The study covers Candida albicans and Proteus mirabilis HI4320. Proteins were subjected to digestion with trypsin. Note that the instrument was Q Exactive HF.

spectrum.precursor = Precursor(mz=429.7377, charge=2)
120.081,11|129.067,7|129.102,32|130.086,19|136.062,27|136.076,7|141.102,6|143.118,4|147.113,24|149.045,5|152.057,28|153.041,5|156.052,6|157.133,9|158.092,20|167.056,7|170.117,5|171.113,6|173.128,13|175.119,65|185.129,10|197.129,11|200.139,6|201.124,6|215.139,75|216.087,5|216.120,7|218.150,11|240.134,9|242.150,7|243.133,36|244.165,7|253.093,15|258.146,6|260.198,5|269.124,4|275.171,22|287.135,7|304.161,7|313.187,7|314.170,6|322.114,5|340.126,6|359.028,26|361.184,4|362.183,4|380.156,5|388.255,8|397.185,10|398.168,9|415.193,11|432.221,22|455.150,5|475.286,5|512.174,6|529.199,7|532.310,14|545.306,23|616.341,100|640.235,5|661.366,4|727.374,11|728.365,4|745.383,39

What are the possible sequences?
LEALQER
Certainty: 0.99

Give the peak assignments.
157.133 -> internal AL-CO; 158.092 -> y1-NH3; 175.119 -> y1; 185.129 -> internal AL; 215.139 -> a2; 242.150 -> internal LQ; 243.133 -> b2; 287.135 -> y2-NH3; 304.161 -> y2; 313.187 -> internal ALQ; 314.170 -> b3; 415.193 -> y3-NH3; 432.221 -> y3; 545.306 -> y4; 616.341 -> y5; 727.374 -> y6-H2O; 745.383 -> y6
Probable co-eluting peptide: SDHDGQLGSLGAK [z=3] - 147.113 -> y1; 218.150 -> y2; 275.171 -> y3; 340.126 -> b3; 388.255 -> y4; 455.150 -> b4; 475.286 -> y5; 512.174 -> b5; 532.310 -> y6; 640.235 -> b6